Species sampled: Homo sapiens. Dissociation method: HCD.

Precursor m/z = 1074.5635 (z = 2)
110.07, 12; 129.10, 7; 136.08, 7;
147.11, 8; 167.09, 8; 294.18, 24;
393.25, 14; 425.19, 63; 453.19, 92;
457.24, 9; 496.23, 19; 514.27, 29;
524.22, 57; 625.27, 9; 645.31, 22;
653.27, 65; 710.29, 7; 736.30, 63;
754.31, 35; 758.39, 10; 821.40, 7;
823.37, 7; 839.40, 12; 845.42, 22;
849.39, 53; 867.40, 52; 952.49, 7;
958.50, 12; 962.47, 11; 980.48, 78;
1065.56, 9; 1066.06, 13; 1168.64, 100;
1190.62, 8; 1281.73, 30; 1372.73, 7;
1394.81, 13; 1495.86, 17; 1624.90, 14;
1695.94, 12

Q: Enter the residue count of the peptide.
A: It has 19 residues.

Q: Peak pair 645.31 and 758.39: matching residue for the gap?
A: The observed gap, 113.08, agrees with the residue mass of leucine or isoleucine (L/I), 113.08.

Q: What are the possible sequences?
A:
  [-17.0265]-QFGHAETLLPLLSLMGYFK | 99%

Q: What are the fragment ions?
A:
147.11	y1
294.18	y2
457.24	y3
514.27	y4
645.31	y5
758.39	y6
845.42	y7
958.50	y8
1168.64	y10
1281.73	y11
1394.81	y12
1495.86	y13
1624.90	y14
1695.94	y15
453.19	b4
524.22	b5
653.27	b6
754.31	b7
867.40	b8
980.48	b9
1190.62	b11
129.10	y1-H2O
736.30	b7-H2O
849.39	b8-H2O
962.47	b9-H2O
1372.73	b13-H2O
425.19	a4
496.23	a5
625.27	a6
839.40	a8
952.49	a9
1065.56	p-H2O++
1066.06	p-NH3++
110.07	imm. H
136.08	imm. Y

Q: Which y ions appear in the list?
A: y1, y2, y3, y4, y5, y6, y7, y8, y10, y11, y12, y13, y14 and y15.

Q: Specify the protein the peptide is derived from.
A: Multiple inositol polyphosphate phosphatase 1 (MINPP1, Q9UNW1), residues 367 to 385.

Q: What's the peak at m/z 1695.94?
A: The peak at m/z 1695.94 belongs to y15, i.e. the last 15 residues (AETLLPLLSLMGYFK), charge 1+.

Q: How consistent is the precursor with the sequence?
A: The theoretical m/z is 1074.5635, which gives an error of 0.0 ppm.